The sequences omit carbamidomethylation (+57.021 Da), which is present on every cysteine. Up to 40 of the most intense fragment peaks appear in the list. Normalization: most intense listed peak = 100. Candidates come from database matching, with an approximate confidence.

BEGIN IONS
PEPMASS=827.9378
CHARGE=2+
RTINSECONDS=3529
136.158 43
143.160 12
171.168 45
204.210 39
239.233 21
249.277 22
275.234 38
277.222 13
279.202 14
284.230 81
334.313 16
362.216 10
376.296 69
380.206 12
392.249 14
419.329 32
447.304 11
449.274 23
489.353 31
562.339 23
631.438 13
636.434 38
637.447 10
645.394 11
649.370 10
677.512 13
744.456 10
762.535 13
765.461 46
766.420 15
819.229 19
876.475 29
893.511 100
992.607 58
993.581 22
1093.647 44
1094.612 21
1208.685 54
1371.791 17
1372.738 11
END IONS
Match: IGLYDTVQEFLTAGK - 0.60
What each peak is: none made

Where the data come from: Recorded for this sample: run type: standard. The fragmentation method was HCD. Sample: chemically synthesised peptides.